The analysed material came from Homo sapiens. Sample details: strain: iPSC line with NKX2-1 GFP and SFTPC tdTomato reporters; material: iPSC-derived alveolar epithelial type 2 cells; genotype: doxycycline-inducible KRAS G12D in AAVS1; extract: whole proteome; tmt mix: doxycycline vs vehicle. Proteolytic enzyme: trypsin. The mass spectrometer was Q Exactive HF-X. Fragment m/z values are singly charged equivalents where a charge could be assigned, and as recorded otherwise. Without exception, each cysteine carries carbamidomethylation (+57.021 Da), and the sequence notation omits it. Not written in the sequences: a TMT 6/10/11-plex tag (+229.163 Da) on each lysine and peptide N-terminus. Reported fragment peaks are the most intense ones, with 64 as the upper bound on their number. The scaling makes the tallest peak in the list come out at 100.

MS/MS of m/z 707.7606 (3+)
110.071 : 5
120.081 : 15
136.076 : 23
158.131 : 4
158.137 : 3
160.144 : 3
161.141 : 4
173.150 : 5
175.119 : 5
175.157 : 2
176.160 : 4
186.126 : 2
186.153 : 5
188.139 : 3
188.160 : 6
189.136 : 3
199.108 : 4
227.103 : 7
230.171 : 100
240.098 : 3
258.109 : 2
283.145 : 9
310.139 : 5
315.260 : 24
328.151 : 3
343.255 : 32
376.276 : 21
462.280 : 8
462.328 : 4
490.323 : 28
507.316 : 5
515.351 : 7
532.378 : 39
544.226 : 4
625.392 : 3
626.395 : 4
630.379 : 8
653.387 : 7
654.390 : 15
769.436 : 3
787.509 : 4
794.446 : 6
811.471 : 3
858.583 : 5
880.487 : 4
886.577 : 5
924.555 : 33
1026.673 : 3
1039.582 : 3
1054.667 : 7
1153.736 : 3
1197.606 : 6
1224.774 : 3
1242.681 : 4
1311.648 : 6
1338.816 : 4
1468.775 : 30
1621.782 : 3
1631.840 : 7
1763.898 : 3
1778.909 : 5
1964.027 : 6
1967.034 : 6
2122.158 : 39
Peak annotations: 136.076 = immonium Y, 230.171 = tag ion, 376.276 = y1, 507.316 = y2, 787.509 = b3, 858.583 = a4, 880.487 = y5-NH3, 886.577 = b4, 1026.673 = a6, 1054.667 = b6, 1153.736 = b7, 1224.774 = b8, 1338.816 = b9
Candidates:
* AEKVPAVANYIMK (prob. 0.90)
Formula: C89[13C]12H168N19[15N]3O24S
Monoisotopic mass: 2120.2636 Da
Precursor error: -1.7 ppm
Cleavages seen: 8 of 12
From protein: Activity-dependent neuroprotector homeobox protein (ADNP, Q9H2P0)
Residues: 471-483
Precursor neutral mass: 2120.260 Da